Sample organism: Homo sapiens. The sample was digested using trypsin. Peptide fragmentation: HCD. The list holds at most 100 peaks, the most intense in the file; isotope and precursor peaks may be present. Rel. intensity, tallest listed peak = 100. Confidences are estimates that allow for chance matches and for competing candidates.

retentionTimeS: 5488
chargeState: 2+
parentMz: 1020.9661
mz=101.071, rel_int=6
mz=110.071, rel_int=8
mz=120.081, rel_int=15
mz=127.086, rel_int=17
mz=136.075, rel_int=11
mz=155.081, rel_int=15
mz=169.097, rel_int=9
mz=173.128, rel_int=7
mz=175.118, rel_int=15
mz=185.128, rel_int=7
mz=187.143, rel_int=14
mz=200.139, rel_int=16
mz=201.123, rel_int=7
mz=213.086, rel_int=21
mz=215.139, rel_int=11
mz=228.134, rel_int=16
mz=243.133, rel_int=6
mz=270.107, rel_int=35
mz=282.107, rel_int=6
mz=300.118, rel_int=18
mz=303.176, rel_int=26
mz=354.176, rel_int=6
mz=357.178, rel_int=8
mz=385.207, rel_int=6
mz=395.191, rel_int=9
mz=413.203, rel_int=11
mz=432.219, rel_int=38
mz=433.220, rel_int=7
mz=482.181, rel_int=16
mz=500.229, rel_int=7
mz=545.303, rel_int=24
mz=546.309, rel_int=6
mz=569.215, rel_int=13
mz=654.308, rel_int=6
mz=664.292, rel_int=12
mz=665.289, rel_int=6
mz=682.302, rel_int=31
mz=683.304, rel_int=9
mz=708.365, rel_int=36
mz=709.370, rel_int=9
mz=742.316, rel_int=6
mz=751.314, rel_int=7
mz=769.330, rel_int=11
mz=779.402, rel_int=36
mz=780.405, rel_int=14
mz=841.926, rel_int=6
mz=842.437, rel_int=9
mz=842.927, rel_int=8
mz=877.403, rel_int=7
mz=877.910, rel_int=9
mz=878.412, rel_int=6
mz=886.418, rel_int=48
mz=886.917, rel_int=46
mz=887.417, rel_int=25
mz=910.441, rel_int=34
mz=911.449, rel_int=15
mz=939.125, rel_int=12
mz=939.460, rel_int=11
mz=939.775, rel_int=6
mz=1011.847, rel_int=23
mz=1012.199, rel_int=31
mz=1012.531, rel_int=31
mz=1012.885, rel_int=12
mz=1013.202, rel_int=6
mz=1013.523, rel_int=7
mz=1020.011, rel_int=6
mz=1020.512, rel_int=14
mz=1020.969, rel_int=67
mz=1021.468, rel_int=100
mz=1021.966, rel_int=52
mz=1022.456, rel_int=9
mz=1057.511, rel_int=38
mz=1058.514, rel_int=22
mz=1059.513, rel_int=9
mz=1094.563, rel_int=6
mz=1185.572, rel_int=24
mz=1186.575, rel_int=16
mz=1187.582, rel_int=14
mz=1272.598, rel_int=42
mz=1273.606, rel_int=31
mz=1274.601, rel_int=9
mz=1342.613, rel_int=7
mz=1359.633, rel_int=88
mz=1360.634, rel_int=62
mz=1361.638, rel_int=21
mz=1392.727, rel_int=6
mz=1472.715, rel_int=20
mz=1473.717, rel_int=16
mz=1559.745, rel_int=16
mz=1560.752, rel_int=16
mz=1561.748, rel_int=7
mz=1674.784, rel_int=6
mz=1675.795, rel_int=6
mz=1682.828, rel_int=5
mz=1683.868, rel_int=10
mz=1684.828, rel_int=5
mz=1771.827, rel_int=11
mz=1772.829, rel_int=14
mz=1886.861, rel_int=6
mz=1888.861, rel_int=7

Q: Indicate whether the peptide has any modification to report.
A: No, nothing to report.

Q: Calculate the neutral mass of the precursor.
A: By the relation M = (m/z − 1.00728) × 2, M is 2039.918 Da.

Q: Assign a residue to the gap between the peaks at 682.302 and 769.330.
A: The gap amounts to 87.028; the matching residue is serine (S) at residue mass 87.032.

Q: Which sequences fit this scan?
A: GPDPDSLSSQFMAYIEQR 99%

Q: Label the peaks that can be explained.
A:
m/z 175.12: y1 +R
m/z 303.18: y2 +Q
m/z 432.22: y3 +E
m/z 545.30: y4 +I
m/z 708.37: y5 +Y
m/z 779.40: y6 +A
m/z 910.44: y7 +M
m/z 1057.51: y8 +F
m/z 1185.57: y9 +Q
m/z 1272.60: y10 +S
m/z 1359.63: y11 +S
m/z 1472.72: y12 +L
m/z 1559.75: y13 +S
m/z 1674.78: y14 +D
m/z 1771.83: y15 +P
m/z 886.42: y15^2
m/z 1886.86: y16 +D
m/z 155.08: b2 +GP
m/z 270.11: b3 +D
m/z 482.18: b5 +PD
m/z 569.22: b6 +S
m/z 682.30: b7 +L
m/z 769.33: b8 +S
m/z 1342.61: y11-NH3
m/z 877.40: y15-H2O^2
m/z 877.91: y15-NH3^2
m/z 664.29: b7-H2O
m/z 127.09: a2
m/z 654.31: a7
m/z 1020.97: precursor^2
m/z 173.13: SL-CO internal
m/z 201.12: SL internal
m/z 213.09: PD internal
m/z 215.14: IE-CO internal
m/z 243.13: IE internal
m/z 282.11: PDS-H2O internal
m/z 300.12: PDS internal
m/z 413.20: PDSL internal
m/z 500.23: PDSLS internal
m/z 101.07: Imm-Q
m/z 120.08: Imm-F
m/z 136.08: Imm-Y
m/z 433.22: y3 isotope
m/z 546.31: y4 isotope
m/z 665.29: b7-H2O isotope
m/z 683.30: b7 isotope
m/z 709.37: y5 isotope
m/z 780.41: y6 isotope
m/z 878.41: y15-NH3^2 isotope
m/z 886.92: y15^2 isotope
m/z 887.42: y15^2 2nd isotope
m/z 911.45: y7 isotope
m/z 1021.47: precursor^2 isotope
m/z 1021.97: precursor^2 2nd isotope
m/z 1058.51: y8 isotope
m/z 1059.51: y8 2nd isotope
m/z 1186.58: y9 isotope
m/z 1187.58: y9 2nd isotope
m/z 1273.61: y10 isotope
m/z 1274.60: y10 2nd isotope
m/z 1360.63: y11 isotope
m/z 1361.64: y11 2nd isotope
m/z 1473.72: y12 isotope
m/z 1560.75: y13 isotope
m/z 1561.75: y13 2nd isotope
m/z 1675.80: y14 isotope
m/z 1772.83: y15 isotope

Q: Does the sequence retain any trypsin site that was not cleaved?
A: The peptide contains none.

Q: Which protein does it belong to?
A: DISP complex protein LRCH3 (LRCH3, Q96II8), residues 395 to 412.

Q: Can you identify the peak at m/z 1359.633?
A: At m/z 1359.633 the ion is y11, which denotes the last 11 residues (SSQFMAYIEQR), charge 1+.

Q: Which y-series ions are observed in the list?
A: y1, y2, y3, y4, y5, y6, y7, y8, y9, y10, y11, y12, y13, y14, y15 and y16.